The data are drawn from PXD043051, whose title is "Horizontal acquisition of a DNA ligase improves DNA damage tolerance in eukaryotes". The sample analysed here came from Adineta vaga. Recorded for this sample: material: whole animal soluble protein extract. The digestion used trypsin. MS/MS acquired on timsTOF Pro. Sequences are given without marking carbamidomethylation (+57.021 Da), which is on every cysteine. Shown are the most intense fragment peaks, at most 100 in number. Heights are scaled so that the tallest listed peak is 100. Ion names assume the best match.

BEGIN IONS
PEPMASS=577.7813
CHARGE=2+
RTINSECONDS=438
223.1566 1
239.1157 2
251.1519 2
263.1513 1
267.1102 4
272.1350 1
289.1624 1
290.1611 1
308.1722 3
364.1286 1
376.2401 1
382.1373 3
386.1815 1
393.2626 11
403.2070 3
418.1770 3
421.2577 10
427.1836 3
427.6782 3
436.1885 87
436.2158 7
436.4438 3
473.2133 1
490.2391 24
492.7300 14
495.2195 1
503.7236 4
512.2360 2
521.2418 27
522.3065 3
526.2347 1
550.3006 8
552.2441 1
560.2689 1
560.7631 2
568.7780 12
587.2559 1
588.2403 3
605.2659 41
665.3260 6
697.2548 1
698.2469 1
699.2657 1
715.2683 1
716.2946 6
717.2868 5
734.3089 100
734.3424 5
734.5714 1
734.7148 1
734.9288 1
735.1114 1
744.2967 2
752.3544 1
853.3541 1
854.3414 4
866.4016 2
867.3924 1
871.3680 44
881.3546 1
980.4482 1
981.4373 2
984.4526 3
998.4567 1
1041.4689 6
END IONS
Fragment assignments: 734.3089 -> y6; 436.1885 -> y7²⁺; 871.3680 -> y7; 605.2659 -> y5; 521.2418 -> y9²⁺; 490.2391 -> y4; 492.7300 -> y8²⁺; 568.7780 -> precursor-H2O²⁺; 393.2626 -> a4; 421.2577 -> b4; 550.3006 -> b5; 716.2946 -> y6-H2O; 665.3260 -> b6; 1041.4689 -> y9; 734.3424 -> b7-H2O; 717.2868 -> y6-NH3; 854.3414 -> y7-NH3; 267.1102 -> internal-HE; 984.4526 -> y8; 382.1373 -> internal-HED; 427.1836 -> y7-H2O²⁺; 588.2403 -> y5-NH3; 308.1722 -> internal-GIH; 522.3065 -> a5; 427.6782 -> y7-NH3²⁺; 403.2070 -> y3; 251.1519 -> internal-IH; 512.2360 -> y9-H2O²⁺; 239.1157 -> internal-HE-CO; 866.4016 -> b8; 980.4482 -> b9; 752.3544 -> b7; 289.1624 -> y2; 853.3541 -> y7-H2O; 473.2133 -> y4-NH3; 223.1566 -> internal-IH-CO; 272.1350 -> y2-NH3; 587.2559 -> y5-H2O; 386.1815 -> y3-NH3; 364.1286 -> internal-HED-H2O; 495.2195 -> internal-IHED
First choice: LGIHEDSNNR
How sure: 99%
Mods: none
Formula: C46H75N17O18
Error: +0.4 ppm
Intensity explained: 91%
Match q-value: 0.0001
Order not fixed by the main ion series: none